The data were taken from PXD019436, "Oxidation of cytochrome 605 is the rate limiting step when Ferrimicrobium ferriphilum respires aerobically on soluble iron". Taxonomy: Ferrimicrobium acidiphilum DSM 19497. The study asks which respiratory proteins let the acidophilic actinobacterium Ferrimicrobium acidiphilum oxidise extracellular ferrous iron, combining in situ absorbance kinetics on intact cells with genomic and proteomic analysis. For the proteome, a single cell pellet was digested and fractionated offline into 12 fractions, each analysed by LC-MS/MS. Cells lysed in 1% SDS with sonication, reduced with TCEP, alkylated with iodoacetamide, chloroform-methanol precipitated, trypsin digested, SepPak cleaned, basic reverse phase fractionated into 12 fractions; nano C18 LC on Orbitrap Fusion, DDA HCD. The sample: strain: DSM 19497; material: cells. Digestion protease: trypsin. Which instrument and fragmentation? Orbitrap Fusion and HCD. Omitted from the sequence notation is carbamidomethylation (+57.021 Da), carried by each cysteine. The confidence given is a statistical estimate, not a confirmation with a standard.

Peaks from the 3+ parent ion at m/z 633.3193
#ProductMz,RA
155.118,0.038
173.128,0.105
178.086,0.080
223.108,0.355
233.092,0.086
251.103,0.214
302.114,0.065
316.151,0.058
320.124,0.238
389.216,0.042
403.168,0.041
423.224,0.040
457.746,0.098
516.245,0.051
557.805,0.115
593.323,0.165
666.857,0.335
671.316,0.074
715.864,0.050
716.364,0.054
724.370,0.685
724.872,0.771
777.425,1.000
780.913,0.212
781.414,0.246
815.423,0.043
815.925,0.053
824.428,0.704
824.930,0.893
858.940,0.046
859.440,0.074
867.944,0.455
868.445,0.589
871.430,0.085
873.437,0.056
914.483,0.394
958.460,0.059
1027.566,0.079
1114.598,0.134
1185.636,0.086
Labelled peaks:
y7+ 777.425
y7++ 389.216
y8+ +H 914.483
y8++ 457.746
y9+ +L 1027.566
y10+ +S 1114.598
y10++ 557.805
y11+ +A 1185.636
y11++ 593.323
y12++ +F 666.857
y13++ +D 724.370
y14++ +I 780.913
y15++ +S 824.428
y16++ +S 867.944
b2+ +YS 251.103
y13-NH3++ 715.864
y15-H2O++ 815.423
y16-H2O++ 858.940
b2-H2O+ 233.092
b3-H2O+ 320.124
a2+ 223.108
int(SID) 316.151
y13-NH3++ 13C 716.364
y13++ 13C 724.872
y14++ 13C 781.414
y15-H2O++ 13C 815.925
y15++ 13C 824.930
y16-H2O++ 13C 859.440
y16++ 13C 868.445
Peptide: YSSIDFASLHPTSGFLR 0.99
Formula: C87H128N22O26
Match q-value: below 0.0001
Source protein: Bacterial membrane protein YfhO (FEAC_03120, A0A0D8FXK0)
Precursor neutral mass: 1896.936 Da
Order not shown by the fragments: P11-R17